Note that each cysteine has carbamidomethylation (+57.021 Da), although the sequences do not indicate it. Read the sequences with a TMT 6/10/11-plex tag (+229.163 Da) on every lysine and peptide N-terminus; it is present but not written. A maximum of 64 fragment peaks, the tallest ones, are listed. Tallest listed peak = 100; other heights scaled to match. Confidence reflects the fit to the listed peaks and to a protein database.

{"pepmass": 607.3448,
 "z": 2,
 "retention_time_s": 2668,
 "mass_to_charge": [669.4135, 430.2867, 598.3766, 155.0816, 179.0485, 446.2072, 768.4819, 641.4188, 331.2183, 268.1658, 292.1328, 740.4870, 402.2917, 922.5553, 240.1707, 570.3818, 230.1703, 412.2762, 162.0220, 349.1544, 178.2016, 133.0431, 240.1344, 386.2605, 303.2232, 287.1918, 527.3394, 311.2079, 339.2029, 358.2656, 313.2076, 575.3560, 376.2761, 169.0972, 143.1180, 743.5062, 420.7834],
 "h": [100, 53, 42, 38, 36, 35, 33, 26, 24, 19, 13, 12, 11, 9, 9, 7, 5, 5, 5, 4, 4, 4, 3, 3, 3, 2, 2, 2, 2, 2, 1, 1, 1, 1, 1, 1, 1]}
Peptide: TVPAAVPGIC
Confidence: 99%
Theoretical neutral mass: 1212.6739 Da
Precursor error: +0.9 ppm
Organism: Mus musculus
Order taken from the database: none
Peak assignments: immonium C(cam) (133.0431) | internal PG (155.0816) | internal PA (169.0972) | y1+ (179.0485) | tag ion (230.1703) | internal PAA (240.1344) | internal VPA (268.1658) | y2+ (292.1328) | a1+ (303.2232) | b1+ (331.2183) | internal VPAA (339.2029) | y3+ (349.1544) | a2+ (402.2917) | b2-H2O+ (412.2762) | b2+ (430.2867) | y4+ (446.2072) | b3+ (527.3394) | a4+ (570.3818) | b4+ (598.3766) | a5+ (641.4188) | b5+ (669.4135) | a6+ (740.4870) | b6+ (768.4819) | b8+ (922.5553)

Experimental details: Sample organism: Mus musculus. The protease here was trypsin. The mass spectrometer used was Orbitrap Fusion Lumos, with HCD as the fragmentation method.